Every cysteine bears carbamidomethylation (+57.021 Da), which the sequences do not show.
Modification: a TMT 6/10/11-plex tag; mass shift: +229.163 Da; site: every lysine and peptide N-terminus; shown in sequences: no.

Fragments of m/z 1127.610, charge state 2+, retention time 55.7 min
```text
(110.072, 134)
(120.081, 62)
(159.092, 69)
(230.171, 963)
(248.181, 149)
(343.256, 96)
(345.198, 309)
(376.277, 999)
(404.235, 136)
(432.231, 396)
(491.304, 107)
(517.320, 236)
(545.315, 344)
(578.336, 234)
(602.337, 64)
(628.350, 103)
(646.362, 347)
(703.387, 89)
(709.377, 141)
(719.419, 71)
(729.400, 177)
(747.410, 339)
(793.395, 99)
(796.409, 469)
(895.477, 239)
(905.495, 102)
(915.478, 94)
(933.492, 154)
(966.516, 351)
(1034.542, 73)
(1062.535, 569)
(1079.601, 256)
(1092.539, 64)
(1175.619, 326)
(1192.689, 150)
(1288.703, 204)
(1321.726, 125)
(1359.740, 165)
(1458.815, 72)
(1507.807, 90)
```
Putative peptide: DSITTWEILAVSMSDK, almost certain
Mods: only the fixed ones | Formula: C94[13C]8H166N20[15N]2O32S | Monoisotopic mass: 2253.1968 Da
Peak labels: 159.09 = immonium W | 230.17 = whole tag | 345.20 = b1 | 376.28 = y1 | 404.24 = a2 | 432.23 = b2 | 491.30 = y2 | 517.32 = a3 | 545.32 = b3 | 578.34 = y3 | 628.35 = b4-H2O | 646.36 = b4 | 709.38 = y4 | 719.42 = a5 | 729.40 = b5-H2O | 747.41 = b5 | 796.41 = y5 | 895.48 = y6 | 905.50 = a6 | 915.48 = b6-H2O | 933.49 = b6 | 966.52 = y7 | 1034.54 = a7 | 1062.54 = b7 | 1079.60 = y8 | 1175.62 = b8 | 1192.69 = y9 | 1288.70 = b9 | 1321.73 = y10 | 1359.74 = b10 | 1458.82 = b11 | 1507.81 = y11

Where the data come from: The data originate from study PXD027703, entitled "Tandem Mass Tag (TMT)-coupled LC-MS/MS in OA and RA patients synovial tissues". The sample under study is from Homo sapiens. The sample: run type: fraction series; material: synovial tissue; mixed groups: rheumatoid arthritis pools and osteoarthritis pools; extract: high pH reversed-phase peptide fraction. Protease for the digest: trypsin. Precursors were fragmented using HCD; instrument: Q Exactive.